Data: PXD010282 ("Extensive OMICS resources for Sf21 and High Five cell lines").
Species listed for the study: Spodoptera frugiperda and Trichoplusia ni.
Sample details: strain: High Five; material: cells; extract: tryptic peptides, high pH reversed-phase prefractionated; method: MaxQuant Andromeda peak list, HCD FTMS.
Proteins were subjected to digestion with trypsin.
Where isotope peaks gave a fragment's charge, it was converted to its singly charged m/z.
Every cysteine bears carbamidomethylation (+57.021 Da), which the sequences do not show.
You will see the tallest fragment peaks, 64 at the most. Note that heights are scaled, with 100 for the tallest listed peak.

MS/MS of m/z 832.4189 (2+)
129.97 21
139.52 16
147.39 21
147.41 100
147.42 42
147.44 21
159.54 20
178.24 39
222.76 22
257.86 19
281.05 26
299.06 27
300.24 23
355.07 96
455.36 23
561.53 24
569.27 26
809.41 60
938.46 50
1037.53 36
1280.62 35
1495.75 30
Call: QAALDQVESTFEGLR
ID confidence: strong, 90%
Mods: none
Monoisotopic mass: 1662.8213 Da
Error: +1.2 ppm
Share of listed intensity explained: 23%
Protein: Structural maintenance of chromosomes protein (LOC113492451, A0A7E5VBM4)
Protein positions: 349-363
Taxon: Trichoplusia ni
Fragment annotation: y7 809.41, y8 938.46, y9 1037.53, y11 1280.62